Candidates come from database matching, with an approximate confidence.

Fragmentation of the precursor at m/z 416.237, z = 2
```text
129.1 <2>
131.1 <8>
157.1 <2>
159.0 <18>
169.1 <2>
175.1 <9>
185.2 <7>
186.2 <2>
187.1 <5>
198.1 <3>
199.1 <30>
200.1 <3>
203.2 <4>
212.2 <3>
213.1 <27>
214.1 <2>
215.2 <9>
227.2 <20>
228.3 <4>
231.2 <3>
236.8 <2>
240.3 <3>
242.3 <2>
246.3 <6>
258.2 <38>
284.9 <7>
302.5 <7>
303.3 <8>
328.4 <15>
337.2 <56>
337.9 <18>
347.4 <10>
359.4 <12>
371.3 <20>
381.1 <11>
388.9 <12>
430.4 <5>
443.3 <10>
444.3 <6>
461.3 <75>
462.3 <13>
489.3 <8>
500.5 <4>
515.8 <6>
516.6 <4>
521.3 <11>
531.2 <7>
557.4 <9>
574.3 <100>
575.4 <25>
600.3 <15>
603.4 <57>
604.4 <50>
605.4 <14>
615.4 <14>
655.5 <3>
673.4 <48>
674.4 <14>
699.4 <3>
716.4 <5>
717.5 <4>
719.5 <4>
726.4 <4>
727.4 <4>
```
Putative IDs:
1. SAVLNTAR	99%
Monoisotopic mass: 830.4610 Da | Intensity explained: 52% | Bond coverage: 6 of 7 | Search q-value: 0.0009 | Precursor neutral mass: 830.459 Da
Peak assignments:
```text
129.1 <2> <unknown>
131.1 <8> <a(2)>
157.1 <2> <unknown>
159.0 <18> <b(2)>
169.1 <2> <unknown>
175.1 <9> <y(1)>
185.2 <7> <unknown>
186.2 <2> <unknown>
187.1 <5> <unknown>
198.1 <3> <unknown>
199.1 <30> <unknown>
200.1 <3> <unknown>
203.2 <4> <unknown>
212.2 <3> <unknown>
213.1 <27> <unknown>
214.1 <2> <unknown>
215.2 <9> <unknown>
227.2 <20> <unknown>
228.3 <4> <unknown>
231.2 <3> <y(4)++>
236.8 <2> <unknown>
240.3 <3> <unknown>
242.3 <2> <unknown>
246.3 <6> <y(2)>
258.2 <38> <b(3)>
284.9 <7> <unknown>
302.5 <7> <unknown>
303.3 <8> <unknown>
328.4 <15> <y(6)-H2O++>
337.2 <56> <y(6)++>
337.9 <18> <unknown>
347.4 <10> <y(3)>
359.4 <12> <unknown>
371.3 <20> <b(4)>
381.1 <11> <unknown>
388.9 <12> <unknown>
430.4 <5> <unknown>
443.3 <10> <unknown>
444.3 <6> <unknown>
461.3 <75> <y(4)>
462.3 <13> <y(4) 13C>
489.3 <8> <unknown>
500.5 <4> <unknown>
515.8 <6> <unknown>
516.6 <4> <unknown>
521.3 <11> <unknown>
531.2 <7> <unknown>
557.4 <9> <y(5)-NH3>
574.3 <100> <y(5)>
575.4 <25> <y(5) 13C>
600.3 <15> <unknown>
603.4 <57> <unknown>
604.4 <50> <unknown>
605.4 <14> <unknown>
615.4 <14> <unknown>
655.5 <3> <y(6)-H2O>
673.4 <48> <y(6)>
674.4 <14> <y(6) 13C>
699.4 <3> <unknown>
716.4 <5> <unknown>
717.5 <4> <unknown>
719.5 <4> <unknown>
726.4 <4> <y(7)-H2O>
727.4 <4> <unknown>
```

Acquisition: The digest was prepared with trypsin. Instrument for these spectra: LTQ Orbitrap Velos. Low-resolution MS/MS; allow 0.5 m/z on fragment masses.